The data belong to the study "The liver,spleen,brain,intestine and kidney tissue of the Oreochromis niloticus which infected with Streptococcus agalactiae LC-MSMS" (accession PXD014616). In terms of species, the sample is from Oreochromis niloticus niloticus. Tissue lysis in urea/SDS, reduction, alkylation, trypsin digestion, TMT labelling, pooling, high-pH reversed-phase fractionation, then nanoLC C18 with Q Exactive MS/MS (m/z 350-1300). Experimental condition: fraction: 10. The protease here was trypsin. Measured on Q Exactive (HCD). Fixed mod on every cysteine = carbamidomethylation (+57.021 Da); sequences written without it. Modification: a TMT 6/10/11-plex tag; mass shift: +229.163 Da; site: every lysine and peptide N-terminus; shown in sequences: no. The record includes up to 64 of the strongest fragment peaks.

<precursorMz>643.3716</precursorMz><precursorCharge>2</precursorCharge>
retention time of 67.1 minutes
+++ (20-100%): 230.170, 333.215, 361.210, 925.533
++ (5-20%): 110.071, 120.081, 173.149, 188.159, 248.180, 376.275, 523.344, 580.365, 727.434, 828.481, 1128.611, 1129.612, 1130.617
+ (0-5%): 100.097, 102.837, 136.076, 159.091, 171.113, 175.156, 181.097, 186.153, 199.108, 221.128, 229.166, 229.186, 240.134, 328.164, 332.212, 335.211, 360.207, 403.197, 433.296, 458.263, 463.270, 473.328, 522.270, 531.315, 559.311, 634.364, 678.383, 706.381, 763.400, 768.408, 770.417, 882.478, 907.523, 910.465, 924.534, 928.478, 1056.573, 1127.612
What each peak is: 376.275 is y1 | 523.344 is y2 | 580.365 is y3 | 727.434 is y4 | 828.481 is y5 | 925.533 is y6 | 463.270 is y6++ | 361.210 is b1 | 458.263 is b2 | 559.311 is b3 | 706.381 is b4 | 763.400 is b5 | 910.465 is b6 | 907.523 is y6-H2O | 333.215 is a1 | 531.315 is a3 | 678.383 is a4 | 882.478 is a6 | 634.364 is precursor-H2O++ | 171.113 is int(PT-CO) | 181.097 is int(PT-H2O) | 199.108 is int(PT) | 403.197 is int(PTFG) | 120.081 is imm. F | 230.170 is intact tag
Peptide call: MPTFGFK
P(correct): 0.99
Precursor mass error: -1.5 ppm; Explained intensity: 75%; Bond coverage: 6 of 6; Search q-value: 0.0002; Order not shown by the fragments: none